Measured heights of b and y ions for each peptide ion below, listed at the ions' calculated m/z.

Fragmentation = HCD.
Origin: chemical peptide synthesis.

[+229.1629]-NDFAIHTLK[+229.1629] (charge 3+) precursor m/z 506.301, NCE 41
344.213 (80) <b_1>; 364.237 (40) <y_4^2>; 376.276 (450) <y_1>; 459.240 (780) <b_2>; 464.248 (20) <b_6^2>;
489.360 (420) <y_2>; 514.772 (10) <b_7^2>; 590.407 (540) <y_3>; 606.308 (710) <b_3>; 677.346 (1000) <b_4>;
727.466 (90) <y_4>; 790.430 (280) <b_5>

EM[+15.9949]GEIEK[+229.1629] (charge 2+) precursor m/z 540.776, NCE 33
277.085 (110) <b_2>; 334.107 (50) <b_3>; 376.276 (510) <y_1>; 463.149 (60) <b_4>; 505.318 (1000) <y_2>;
576.233 (20) <b_5>; 618.402 (660) <y_3>; 747.445 (80) <y_4>; 804.466 (490) <y_5>

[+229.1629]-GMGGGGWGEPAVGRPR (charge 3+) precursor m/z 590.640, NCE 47
159.089 (1000) <immonium W>; 175.119 (190) <y_1>; 243.151 (20) <y_4^2>; 272.172 (250) <y_2>; 287.192 (190) <b_1>;
292.685 (40) <y_5^2>; 328.204 (40) <y_6^2>; 376.730 (270) <y_7^2>; 418.232 (140) <b_2>; 428.273 (60) <y_3>;
475.254 (140) <b_3>; 485.294 (70) <y_4>; 532.275 (180) <b_4>; 584.363 (60) <y_5>; 589.297 (270) <b_5>;
646.318 (530) <b_6>; 655.400 (70) <y_6>; 752.453 (110) <y_7>; 832.397 (50) <b_7>; 889.419 (80) <b_8>;
938.517 (20) <y_9>; 1018.461 (30) <b_9>

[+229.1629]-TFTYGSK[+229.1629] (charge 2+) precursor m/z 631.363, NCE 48
331.218 (1000) <b_1>; 376.276 (380) <y_1>; 463.308 (230) <y_2>; 478.286 (470) <b_2>; 520.329 (460) <y_3>;
579.334 (350) <b_3>; 683.393 (210) <y_4>; 742.397 (70) <b_4>; 784.440 (120) <y_5>; 799.419 (70) <b_5>;
886.451 (30) <b_6>; 931.509 (60) <y_6>

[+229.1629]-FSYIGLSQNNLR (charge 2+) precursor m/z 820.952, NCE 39
175.119 (830) <y_1>; 288.203 (160) <y_2>; 377.239 (700) <b_1>; 402.246 (120) <y_3>; 464.271 (740) <b_2>;
516.289 (100) <y_4>; 627.334 (840) <b_3>; 644.347 (70) <y_5>; 731.379 (200) <y_6>; 740.418 (440) <b_4>;
797.440 (1000) <b_5>; 844.464 (110) <y_7>; 901.485 (720) <y_8>; 910.524 (430) <b_6>; 997.556 (280) <b_7>;
1014.569 (330) <y_9>; 1125.614 (70) <b_8>; 1177.632 (250) <y_10>; 1264.664 (540) <y_11>; 1353.700 (100) <b_10>

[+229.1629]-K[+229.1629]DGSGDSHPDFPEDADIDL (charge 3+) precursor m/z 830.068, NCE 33
132.102 (96) <y_1>; 247.129 (241) <y_2>; 294.218 (24) <b_1^2>; 351.731 (229) <b_2^2>; 509.782 (530) <b_6^2>;
553.298 (229) <b_7^2>; 587.428 (108) <b_1>; 621.828 (988) <b_8^2>; 670.354 (36) <b_9^2>; 702.455 (108) <b_2>;
727.867 (1000) <b_10^2>; 801.402 (470) <b_11^2>; 849.928 (24) <b_12^2>; 914.449 (48) <b_13^2>; 971.963 (120) <b_14^2>;
1007.481 (36) <b_15^2>; 1018.557 (169) <b_6>; 1064.995 (289) <b_16^2>; 1105.589 (84) <b_7>; 1179.050 (24) <b_18^2>;
1242.648 (132) <b_8>; 1246.547 (24) <y_11>

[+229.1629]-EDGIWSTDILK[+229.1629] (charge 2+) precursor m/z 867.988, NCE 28
359.213 (290) <b_1>; 376.276 (560) <y_1>; 474.240 (1000) <b_2>; 489.360 (260) <y_2>; 531.261 (130) <b_3>;
602.444 (880) <y_3>; 644.345 (460) <b_4>; 717.471 (140) <y_4>; 818.518 (180) <y_5>; 830.425 (390) <b_5>;
905.551 (520) <y_6>; 917.457 (150) <b_6>; 1091.630 (430) <y_7>; 1133.531 (730) <b_8>; 1204.714 (80) <y_8>;
1246.615 (190) <b_9>; 1261.735 (640) <y_9>; 1359.699 (310) <b_10>; 1376.762 (170) <y_10>